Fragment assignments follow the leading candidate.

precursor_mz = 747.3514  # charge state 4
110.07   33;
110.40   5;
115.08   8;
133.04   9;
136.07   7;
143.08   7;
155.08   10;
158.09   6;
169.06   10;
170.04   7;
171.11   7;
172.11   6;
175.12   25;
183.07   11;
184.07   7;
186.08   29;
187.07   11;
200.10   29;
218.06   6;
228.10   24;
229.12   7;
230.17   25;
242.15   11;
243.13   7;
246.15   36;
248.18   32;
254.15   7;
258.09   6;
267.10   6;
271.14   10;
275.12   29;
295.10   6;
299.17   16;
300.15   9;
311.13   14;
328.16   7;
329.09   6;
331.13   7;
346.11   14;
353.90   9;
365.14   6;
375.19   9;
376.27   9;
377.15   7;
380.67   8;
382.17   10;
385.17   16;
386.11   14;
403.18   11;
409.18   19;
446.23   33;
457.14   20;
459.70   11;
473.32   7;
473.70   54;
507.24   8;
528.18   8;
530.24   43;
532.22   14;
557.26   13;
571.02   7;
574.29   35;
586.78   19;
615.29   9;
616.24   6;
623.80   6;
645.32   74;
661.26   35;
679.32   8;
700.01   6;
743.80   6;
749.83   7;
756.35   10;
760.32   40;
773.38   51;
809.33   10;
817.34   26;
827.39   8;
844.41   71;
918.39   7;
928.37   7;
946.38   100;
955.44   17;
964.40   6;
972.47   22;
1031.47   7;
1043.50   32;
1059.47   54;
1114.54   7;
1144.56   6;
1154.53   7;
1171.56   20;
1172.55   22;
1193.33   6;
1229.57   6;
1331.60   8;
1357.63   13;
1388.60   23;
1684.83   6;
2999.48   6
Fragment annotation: 110.07 [imm(H)], 115.08 [internal AA-CO], 133.04 [imm(C(cam))], 143.08 [internal AA], 158.09 [y1-NH3], 169.06 [internal GE-H2O], 171.11 [internal LG], 172.11 [internal AQ-CO], 175.12 [y1], 186.08 [internal GQ], 187.07 [internal GE], 200.10 [internal AQ], 218.06 [internal GC(cam)], 229.12 [y2-NH3], 242.15 [internal QI], 243.13 [internal EL], 246.15 [y2], 271.14 [internal AAQ], 275.12 [b2], 299.17 [internal LGQ], 300.15 [internal GEL], 328.16 [internal QAQ], 331.13 [b5++], 346.11 [internal QGC(cam)], 375.19 [y3], 380.67 [b6++], 385.17 [b3-H2O], 403.18 [b3], 409.18 [b7++], 446.23 [y4], 473.70 [b8++], 530.24 [b9++], 532.22 [b4], 557.26 [y5-NH3], 574.29 [y5], 586.78 [b10++], 615.29 [b11++], 645.32 [y6], 661.26 [b5], 679.32 [b12++], 749.83 [y15-H2O++], 756.35 [y7-NH3], 760.32 [b6], 773.38 [y7], 817.34 [b7], 827.39 [y8-NH3], 844.41 [y8], 918.39 [a8], 928.37 [b8-H2O], 946.38 [b8], 955.44 [y9-NH3], 972.47 [y9], 1031.47 [a9], 1043.50 [y10], 1059.47 [b9], 1114.54 [y11], 1144.56 [a10], 1171.56 [y12], 1172.55 [b10], 1229.57 [b11], 1331.60 [y13], 1357.63 [b12], 1388.60 [y14]
First choice: HHQEEVGELLGQIQGC(cam)GAAQAQAQAEAR
Estimated confidence: 0.99
Modified residues: carbamidomethylation on C16
Molecular formula: C122H196N42O44S
Calculated mass: 2985.4111 Da
Share of listed intensity explained: 79%
Bond coverage: 25 of 27
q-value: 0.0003
Protein's organism: Mus musculus
Observed mass: 2985.376 Da
Stretches of unproven order: I13-Q14

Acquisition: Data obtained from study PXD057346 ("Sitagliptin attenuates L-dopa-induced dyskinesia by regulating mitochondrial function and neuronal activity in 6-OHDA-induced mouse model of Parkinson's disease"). The sample originates from Mus musculus. Striatal proteins digested on S-Trap with trypsin/LysC, TMT 11-plex labelled, pooled, high-pH reversed-phase fractionated into 24 fractions; nanoLC on C18 with Orbitrap Exploris 240 plus FAIMS Pro (CV -45/-60), HCD MS/MS. Sample details: run type: fraction series; material: striatum; mixed conditions: vehicle + L-dopa and sitagliptin + L-dopa; fraction: fraction 05. Digestion of the proteins employed trypsin. Precursors were fragmented using HCD; instrument: Orbitrap Exploris 240.